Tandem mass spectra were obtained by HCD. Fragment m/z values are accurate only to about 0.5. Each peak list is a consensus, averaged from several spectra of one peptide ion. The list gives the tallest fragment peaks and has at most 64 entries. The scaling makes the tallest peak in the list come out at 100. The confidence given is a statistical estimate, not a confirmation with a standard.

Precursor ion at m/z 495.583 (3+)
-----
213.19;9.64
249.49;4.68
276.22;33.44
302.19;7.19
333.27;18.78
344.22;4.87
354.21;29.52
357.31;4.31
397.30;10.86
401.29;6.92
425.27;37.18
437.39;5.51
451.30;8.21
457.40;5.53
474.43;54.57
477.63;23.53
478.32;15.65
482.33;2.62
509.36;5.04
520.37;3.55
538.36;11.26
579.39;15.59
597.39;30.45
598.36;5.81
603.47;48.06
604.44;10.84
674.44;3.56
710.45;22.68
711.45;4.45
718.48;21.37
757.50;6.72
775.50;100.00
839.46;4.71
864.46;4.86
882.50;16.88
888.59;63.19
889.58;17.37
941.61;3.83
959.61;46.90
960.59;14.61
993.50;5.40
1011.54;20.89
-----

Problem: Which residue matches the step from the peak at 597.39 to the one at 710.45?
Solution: The residue mass of leucine or isoleucine (L/I) is 113.08, which matches the gap of 113.06.

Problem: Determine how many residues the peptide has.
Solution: Number of residues: 14.

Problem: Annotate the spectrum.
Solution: 276.22 = y2 +TR; 474.43 = y4 +VV; 603.47 = y5 +E; 302.19 = y5^2; 718.48 = y6 +D; 775.50 = y7 +G; 888.59 = y8 +I; 959.61 = y9 +A; 597.39 = b6; 710.45 = b7 +I; 882.50 = b9 +GD; 1011.54 = b10 +E; 357.31 = y3-18; 457.40 = y4-17; 757.50 = y7-18; 941.61 = y9-18; 579.39 = b6-18; 864.46 = b9-18; 993.50 = b10-18; 598.36 = b6 M+1; 604.44 = y5 M+1; 711.45 = b7 M+1; 889.58 = y8 M+1; 960.59 = y9 M+1

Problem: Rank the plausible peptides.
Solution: TATDHAIGDEVVTR
Conf.: 0.99
Also possible: nothing close

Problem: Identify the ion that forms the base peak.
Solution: m/z 775.50 is assigned as y7, that is, the last 7 residues (GDEVVTR), charge 1+.